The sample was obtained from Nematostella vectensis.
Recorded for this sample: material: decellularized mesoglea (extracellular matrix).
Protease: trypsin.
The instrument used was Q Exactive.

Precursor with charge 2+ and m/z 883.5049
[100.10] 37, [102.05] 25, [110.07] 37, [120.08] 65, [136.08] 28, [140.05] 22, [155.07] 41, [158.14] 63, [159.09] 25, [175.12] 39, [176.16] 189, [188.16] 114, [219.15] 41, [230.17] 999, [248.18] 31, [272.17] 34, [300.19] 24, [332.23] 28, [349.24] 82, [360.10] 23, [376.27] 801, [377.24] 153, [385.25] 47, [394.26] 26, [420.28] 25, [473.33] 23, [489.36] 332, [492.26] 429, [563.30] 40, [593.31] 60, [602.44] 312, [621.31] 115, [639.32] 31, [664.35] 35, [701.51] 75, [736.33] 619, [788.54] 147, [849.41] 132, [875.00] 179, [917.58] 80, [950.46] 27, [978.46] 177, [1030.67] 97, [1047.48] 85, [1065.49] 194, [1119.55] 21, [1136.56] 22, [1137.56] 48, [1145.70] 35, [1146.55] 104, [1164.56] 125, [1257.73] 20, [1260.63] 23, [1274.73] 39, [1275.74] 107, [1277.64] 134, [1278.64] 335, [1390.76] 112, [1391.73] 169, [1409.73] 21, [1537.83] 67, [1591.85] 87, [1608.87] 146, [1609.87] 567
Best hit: [TMT6plex]-FDEDIESVLIK[TMT6plex], near certain
Mods: a TMT 6/10/11-plex tag on the N-terminus and a TMT 6/10/11-plex tag on K11
Intensity explained: 66%
Bonds covered: 10 of 10
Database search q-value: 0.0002
Source protein: Saposin B-type domain-containing protein (NEMVEDRAFT_v1g238751, A7RJI4)
Residues: 96-106
Residues whose order the peaks leave open: none
Peak annotations:
[100.10] 37 n/a, [102.05] 25 imm. E, [110.07] 37 n/a, [120.08] 65 imm. F, [136.08] 28 n/a, [140.05] 22 n/a, [155.07] 41 n/a, [158.14] 63 n/a, [159.09] 25 n/a, [175.12] 39 n/a, [176.16] 189 n/a, [188.16] 114 n/a, [219.15] 41 n/a, [230.17] 999 intact tag, [248.18] 31 n/a, [272.17] 34 n/a, [300.19] 24 internal SVL, [332.23] 28 n/a, [349.24] 82 a1, [360.10] 23 internal DED, [376.27] 801 y1, [377.24] 153 b1, [385.25] 47 n/a, [394.26] 26 n/a, [420.28] 25 n/a, [473.33] 23 n/a, [489.36] 332 y2, [492.26] 429 b2, [563.30] 40 n/a, [593.31] 60 a3, [602.44] 312 y3, [621.31] 115 b3, [639.32] 31 n/a, [664.35] 35 n/a, [701.51] 75 y4, [736.33] 619 b4, [788.54] 147 y5, [849.41] 132 b5, [875.00] 179 n/a, [917.58] 80 y6, [950.46] 27 a6, [978.46] 177 b6, [1030.67] 97 y7, [1047.48] 85 b7-H2O, [1065.49] 194 b7, [1119.55] 21 n/a, [1136.56] 22 a8, [1137.56] 48 n/a, [1145.70] 35 y8, [1146.55] 104 b8-H2O, [1164.56] 125 b8, [1257.73] 20 n/a, [1260.63] 23 n/a, [1274.73] 39 y9, [1275.74] 107 n/a, [1277.64] 134 b9, [1278.64] 335 n/a, [1390.76] 112 n/a, [1391.73] 169 n/a, [1409.73] 21 n/a, [1537.83] 67 n/a, [1591.85] 87 n/a, [1608.87] 146 n/a, [1609.87] 567 n/a